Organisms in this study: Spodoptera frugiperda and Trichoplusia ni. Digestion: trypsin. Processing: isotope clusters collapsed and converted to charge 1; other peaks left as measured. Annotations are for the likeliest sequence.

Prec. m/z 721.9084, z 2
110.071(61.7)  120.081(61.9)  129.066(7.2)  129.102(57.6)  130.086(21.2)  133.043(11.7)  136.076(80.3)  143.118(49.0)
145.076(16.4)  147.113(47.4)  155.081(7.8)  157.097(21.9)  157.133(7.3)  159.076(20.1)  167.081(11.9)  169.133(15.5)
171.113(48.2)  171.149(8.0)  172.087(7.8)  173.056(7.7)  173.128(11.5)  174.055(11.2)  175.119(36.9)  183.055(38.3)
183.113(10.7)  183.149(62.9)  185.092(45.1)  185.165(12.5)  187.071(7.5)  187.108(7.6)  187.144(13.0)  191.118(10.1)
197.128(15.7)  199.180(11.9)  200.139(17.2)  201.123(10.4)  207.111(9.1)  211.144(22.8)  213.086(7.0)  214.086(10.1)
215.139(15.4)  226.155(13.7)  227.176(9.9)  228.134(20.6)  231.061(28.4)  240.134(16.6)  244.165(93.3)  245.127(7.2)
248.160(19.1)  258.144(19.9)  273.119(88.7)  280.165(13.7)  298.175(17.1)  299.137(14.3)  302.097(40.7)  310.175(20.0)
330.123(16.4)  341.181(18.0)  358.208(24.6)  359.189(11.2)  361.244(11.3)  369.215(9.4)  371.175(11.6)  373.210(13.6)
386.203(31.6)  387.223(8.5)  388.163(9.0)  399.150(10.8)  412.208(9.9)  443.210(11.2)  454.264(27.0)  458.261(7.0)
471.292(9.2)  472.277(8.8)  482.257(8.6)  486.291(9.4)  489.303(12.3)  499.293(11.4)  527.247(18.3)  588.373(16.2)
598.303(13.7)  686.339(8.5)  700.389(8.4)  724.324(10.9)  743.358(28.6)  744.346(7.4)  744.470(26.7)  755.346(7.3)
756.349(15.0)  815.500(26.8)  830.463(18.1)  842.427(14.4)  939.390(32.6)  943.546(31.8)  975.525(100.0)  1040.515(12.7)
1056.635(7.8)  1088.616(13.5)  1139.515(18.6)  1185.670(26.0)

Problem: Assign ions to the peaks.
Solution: 147.11 [y1] | 248.16 [y2] | 361.24 [y3] | 489.30 [y4] | 588.37 [y5] | 744.47 [y7] | 815.50 [y8] | 975.53 [y9] | 1088.62 [y10] | 1185.67 [y11] | 171.11 [b2] | 258.14 [b3] | 129.10 [y1-H2O] | 130.09 [y1-NH3] | 471.29 [y4-H2O] | 472.28 [y4-NH3] | 240.13 [b3-H2O] | 143.12 [a2] | 228.13 [int. AGV] | 280.17 [int. SPI-H2O] | 298.18 [int. SPI] | 371.18 [int. PIC[+57.0215]] | 388.16 [int. C[+57.0215]AGV] | 598.30 [int. PIC[+57.0215]AGV] | 133.04 [immonium C(cam)]

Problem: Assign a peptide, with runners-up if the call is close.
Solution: AVSPIC[+57.0215]AGVVQLTK (99%)

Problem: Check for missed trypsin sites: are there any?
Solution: No site was missed.

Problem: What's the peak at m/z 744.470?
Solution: The identity of the m/z 744.470 peak is y7: the last 7 residues (GVVQLTK), charge 1+.